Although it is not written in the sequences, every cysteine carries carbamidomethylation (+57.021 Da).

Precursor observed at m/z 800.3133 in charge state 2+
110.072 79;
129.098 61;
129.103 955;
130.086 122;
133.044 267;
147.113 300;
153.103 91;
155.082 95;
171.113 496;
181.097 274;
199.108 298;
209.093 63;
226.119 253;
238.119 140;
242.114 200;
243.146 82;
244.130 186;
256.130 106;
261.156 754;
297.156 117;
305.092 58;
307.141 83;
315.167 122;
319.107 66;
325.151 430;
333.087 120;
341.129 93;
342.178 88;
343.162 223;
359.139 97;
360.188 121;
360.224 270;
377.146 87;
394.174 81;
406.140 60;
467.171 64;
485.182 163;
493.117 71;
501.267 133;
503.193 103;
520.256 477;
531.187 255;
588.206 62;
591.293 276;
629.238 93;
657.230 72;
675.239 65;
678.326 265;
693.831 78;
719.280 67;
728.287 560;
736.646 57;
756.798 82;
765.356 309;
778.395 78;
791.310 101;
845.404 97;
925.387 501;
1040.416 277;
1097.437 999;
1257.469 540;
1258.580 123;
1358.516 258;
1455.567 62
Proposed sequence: SGPTCGDCSSACVNK, probability 99%
Mass error: -0.2 ppm
Explained intensity: 86%
Cleavages seen: 14 of 14
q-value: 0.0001
Protein: Cysteine rich secretory protein 3 (CRISP3, A0A671VSM2)
Protein positions: 193-207
Protein's organism: Sparus aurata
Precursor neutral mass: 1598.612 Da
Order taken from the database: none
Interpreted peaks: y1 (147.113), y2 (261.156), y3 (360.224), y4 (520.256), y5 (591.293), y6 (678.326), y7 (765.356), y8 (925.387), y9 (1040.416), y10 (1097.437), y11 (1257.469), y11 2+ (629.238), y12 (1358.516), y13 (1455.567), y13 2+ (728.287), y14 2+ (756.798), b3 (242.114), b4 (343.162), b5 (503.193), b7 (675.239), y1-H2O (129.103), y1-NH3 (130.086), y2-H2O (243.146), y2-NH3 (244.130), y13-H2O 2+ (719.280), b4-H2O (325.151), b5-H2O (485.182), b7-H2O (657.230), a4 (315.167), prec-H2O 2+ (791.310), int GP (155.082), int PT-CO (171.113), int PT-H2O (181.097), int PT (199.108), int GPT-H2O (238.119), int GPT (256.130), int TCG (319.107), int CGD (333.087), int PTC-H2O (341.129), int PTC (359.139), int CSSA (406.140), int CGDC (493.117), int PTCGD (531.187), C(cam) immonium (133.044)

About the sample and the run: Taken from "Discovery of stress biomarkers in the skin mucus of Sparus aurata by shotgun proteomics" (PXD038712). Organism of origin: Sparus aurata. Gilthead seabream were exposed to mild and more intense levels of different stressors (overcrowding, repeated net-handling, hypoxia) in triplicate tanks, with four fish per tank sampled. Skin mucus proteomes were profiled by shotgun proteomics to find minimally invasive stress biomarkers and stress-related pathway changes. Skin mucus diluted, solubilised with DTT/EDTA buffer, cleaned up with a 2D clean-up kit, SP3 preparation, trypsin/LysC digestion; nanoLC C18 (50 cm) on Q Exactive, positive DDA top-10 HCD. Experimental condition: material: skin mucus; treatment: hypoxia. The peptides come from proteins digested with trypsin. Tandem mass spectra were obtained on Q Exactive.